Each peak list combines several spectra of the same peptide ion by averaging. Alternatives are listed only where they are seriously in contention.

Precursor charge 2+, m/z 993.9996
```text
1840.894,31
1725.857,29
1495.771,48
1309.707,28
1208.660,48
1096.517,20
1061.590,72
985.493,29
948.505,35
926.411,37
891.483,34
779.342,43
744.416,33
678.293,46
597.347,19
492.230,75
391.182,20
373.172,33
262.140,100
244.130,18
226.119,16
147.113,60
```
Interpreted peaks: y(1) at 147.113 | y(2)-H2O at 244.130 | y(2) at 262.140 | y(3)-H2O at 373.172 | y(3) at 391.182 | y(4) at 492.230 | b(5) at 597.347 | y(6) at 678.293 | b(6) at 744.416 | y(7) at 779.342 | b(7) at 891.483 | y(8) at 926.411 | b(8) at 948.505 | prec-NH3^2 at 985.493 | b(9) at 1061.590 | y(10) at 1096.517 | b(10) at 1208.660 | b(11) at 1309.707 | b(13) at 1495.771 | b(15) at 1725.857 | b(16) at 1840.894
Interpretation: RIQQAFFGLFTGETEDK
Assignment confidence: 0.99
Modified residues: none
Elemental formula: C90H135N23O28
Theoretical neutral mass: 1985.9847 Da
Bond coverage: 11 of 16
Protein: Branched-chain-amino-acid aminotransferase (ilvE, P0AB80)
Residues: 284-300
Organism: Escherichia coli

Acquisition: The sample analysed here came from Escherichia coli. Fragmentation technique: HCD.